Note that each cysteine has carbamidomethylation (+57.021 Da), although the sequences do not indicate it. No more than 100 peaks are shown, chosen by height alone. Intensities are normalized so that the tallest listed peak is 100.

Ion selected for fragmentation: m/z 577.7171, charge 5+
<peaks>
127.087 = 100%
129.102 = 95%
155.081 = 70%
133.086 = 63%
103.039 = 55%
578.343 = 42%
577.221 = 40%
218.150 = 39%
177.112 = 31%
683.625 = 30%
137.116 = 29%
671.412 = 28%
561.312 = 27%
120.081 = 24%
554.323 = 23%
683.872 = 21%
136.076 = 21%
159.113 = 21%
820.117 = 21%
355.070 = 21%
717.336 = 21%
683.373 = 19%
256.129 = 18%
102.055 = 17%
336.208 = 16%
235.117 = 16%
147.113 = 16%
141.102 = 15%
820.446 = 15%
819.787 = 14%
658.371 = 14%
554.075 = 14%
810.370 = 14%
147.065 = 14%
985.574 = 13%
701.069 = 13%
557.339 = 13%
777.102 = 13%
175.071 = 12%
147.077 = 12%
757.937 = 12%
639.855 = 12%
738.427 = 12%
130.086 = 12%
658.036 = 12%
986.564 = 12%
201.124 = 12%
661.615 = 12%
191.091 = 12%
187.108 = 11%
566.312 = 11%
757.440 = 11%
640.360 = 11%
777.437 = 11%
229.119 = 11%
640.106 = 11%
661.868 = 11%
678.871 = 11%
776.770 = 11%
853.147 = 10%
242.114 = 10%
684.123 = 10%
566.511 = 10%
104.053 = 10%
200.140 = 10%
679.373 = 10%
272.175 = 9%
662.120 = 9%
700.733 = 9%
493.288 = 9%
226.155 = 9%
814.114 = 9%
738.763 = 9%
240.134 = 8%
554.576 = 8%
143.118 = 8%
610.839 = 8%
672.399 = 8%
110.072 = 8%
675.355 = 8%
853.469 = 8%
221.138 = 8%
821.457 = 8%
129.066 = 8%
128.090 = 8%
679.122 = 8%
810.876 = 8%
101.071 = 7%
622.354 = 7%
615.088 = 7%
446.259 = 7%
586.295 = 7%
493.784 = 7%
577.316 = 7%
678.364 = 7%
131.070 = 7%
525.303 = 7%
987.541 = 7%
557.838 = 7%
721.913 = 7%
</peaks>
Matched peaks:
  101.071 imm. Q
  102.055 imm. E
  104.053 imm. M
  127.087 a2
  128.090 a2 isotope
  129.102 y1-H2O
  130.086 y1-NH3
  147.113 y1
  155.081 b2
  200.140 y2-H2O
  201.124 y2-NH3
  218.150 y2
  242.114 b3
  336.208 y6++
  446.259 y4
  493.288 y10++
  525.303 int. PKVEA
  557.339 y11++
  557.838 y11++ isotope
  566.312 y27^5
  566.511 y27^5 isotope
  658.036 y19+++
  658.371 y19+++ isotope
  671.412 y6
  700.733 y20+++
  701.069 y20+++ isotope
  721.913 y14++
  738.427 y21+++
  738.763 y21+++ isotope
  757.440 y15++
  757.937 y15++ isotope
  776.770 y22+++
  777.102 y22+++ isotope
  777.437 y22+++ 2nd isotope
  819.787 y23+++
  820.117 y23+++ isotope
  820.446 y23+++ 2nd isotope
  985.574 y10
Putative peptide: GPSSVEDIKAKMQASIEKGGSLPKVEAK
How sure: 0.99
PTMs: none
Calculated mass: 2883.5376 Da
Mass error: +4.0 ppm
Backbone bonds with an ion: 16 of 27
Protein: Nucleophosmin (NPM1, P06748)
Residues: 240-267
Species: Homo sapiens
Measured neutral mass: 2883.549 Da
Residues whose order the peaks leave open: S4-V5, A10-Q13, S15-E17, G19-L22, P23-K24, V25-E26

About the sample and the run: Derived from Homo sapiens. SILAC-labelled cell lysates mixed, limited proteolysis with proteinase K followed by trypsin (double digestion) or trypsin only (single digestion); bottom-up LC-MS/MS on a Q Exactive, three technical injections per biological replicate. The sample: strain: MCF-7; material: cell lysate; method: SILAC, Q Exactive; silac pair: MCF-7 vs MCF-7 control. The protease here was trypsin. The fragments were produced by HCD.